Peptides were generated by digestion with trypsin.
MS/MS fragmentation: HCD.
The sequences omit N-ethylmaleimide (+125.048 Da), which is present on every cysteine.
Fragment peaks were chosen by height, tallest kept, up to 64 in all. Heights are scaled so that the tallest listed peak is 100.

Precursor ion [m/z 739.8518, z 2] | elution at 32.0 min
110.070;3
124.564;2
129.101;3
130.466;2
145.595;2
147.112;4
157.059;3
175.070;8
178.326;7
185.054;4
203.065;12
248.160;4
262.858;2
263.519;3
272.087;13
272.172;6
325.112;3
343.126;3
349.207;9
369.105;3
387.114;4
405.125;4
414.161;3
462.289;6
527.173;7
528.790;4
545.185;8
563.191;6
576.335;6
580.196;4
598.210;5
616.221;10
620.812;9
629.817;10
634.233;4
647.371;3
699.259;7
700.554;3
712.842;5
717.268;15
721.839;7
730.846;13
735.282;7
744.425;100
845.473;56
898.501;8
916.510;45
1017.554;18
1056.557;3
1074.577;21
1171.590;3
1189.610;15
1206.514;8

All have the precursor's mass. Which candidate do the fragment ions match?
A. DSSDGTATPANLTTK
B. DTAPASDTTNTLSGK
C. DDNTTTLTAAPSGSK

A - DSSDGTATPANLTTK. Series b and y, matched ions: 17 for A, 1 for B and 1 for C.

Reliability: 99%
Peak labels:
y(1)-H2O: 129.101
y(1): 147.112
a(2): 175.070
b(2)-H2O: 185.054
b(2): 203.065
y(2): 248.160
b(3)-H2O: 272.087
y(3): 349.207
b(4)-H2O: 387.114
b(4): 405.125
y(4): 462.289
y(11)-H2O++: 528.790
b(6)-H2O: 545.185
b(6): 563.191
y(5): 576.335
b(7)-H2O: 616.221
y(13)-H2O++: 629.817
b(7): 634.233
y(6): 647.371
b(8)-H2O: 717.268
precursor-H2O++: 730.846
b(8): 735.282
y(7): 744.425
y(8): 845.473
y(9)-H2O: 898.501
y(9): 916.510
y(10): 1017.554
y(11)-H2O: 1056.557
y(11): 1074.577
y(12)-H2O: 1171.590
y(12): 1189.610